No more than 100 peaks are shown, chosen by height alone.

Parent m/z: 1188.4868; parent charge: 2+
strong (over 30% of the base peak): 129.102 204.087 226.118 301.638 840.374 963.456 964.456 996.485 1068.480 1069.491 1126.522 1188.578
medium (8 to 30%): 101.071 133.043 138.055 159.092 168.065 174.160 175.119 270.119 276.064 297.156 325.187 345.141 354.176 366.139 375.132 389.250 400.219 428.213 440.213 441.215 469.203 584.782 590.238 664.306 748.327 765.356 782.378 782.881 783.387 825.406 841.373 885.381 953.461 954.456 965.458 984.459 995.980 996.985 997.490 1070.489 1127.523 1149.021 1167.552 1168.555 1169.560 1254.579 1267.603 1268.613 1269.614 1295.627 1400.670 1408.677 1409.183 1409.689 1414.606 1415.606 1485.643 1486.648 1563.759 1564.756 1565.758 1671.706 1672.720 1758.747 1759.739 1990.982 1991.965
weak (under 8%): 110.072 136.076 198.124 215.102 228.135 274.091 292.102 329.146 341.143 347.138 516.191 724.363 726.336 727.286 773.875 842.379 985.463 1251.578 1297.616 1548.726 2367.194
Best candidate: C[Carbamidomethyl]DVGWSGEAC[Carbamidomethyl]QYPTTC[Carbamidomethyl]DLTR
Confidence: secure, 99%
Lower-ranked matches: n/a
PTMs: carbamidomethylation on C1, carbamidomethylation on C10 and carbamidomethylation on C16 | Chemical formula: C97H146N28O36S3 | Theoretical neutral mass: 2374.9617 Da | Intensity explained: 31% | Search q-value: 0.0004 | Measured neutral mass: 2374.959 Da | Order taken from the database: C1-D2, G4-W5, G7-E8, P13-T14, C16-D17, L18-T19
Fragment assignments: 963.456 = y8; 964.456 = y8 iso1; 1126.522 = y9; 1758.747 = y15; 1759.739 = y15 iso1; 1485.643 = y12; 276.064 = b2; 375.132 = b3; 1414.606 = y11; 1671.706 = y14; 389.250 = y3; 133.043 = a1; 101.071 = imm. Q; 1127.523 = y9 iso1; 765.356 = y6; 175.119 = y1; 1672.720 = y14 iso1; 664.306 = y5; 1486.648 = y12 iso1; 748.327 = y6-NH3; 1254.579 = y10; 1415.606 = y11 iso1; 159.092 = imm. W; 965.458 = y8 iso2; 345.141 = int(SGEA); 136.076 = imm. Y; 347.138 = a3

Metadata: Species: Xenopus laevis. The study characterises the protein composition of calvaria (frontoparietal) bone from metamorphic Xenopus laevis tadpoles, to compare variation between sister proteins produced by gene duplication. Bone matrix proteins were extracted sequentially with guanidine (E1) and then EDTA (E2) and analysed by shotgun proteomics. Sample details: material: calvaria bone (frontoparietal); time: stage NF60 (metamorphic tadpole). Proteins were subjected to digestion with trypsin. Run on Q Exactive HF-X, fragmented with HCD.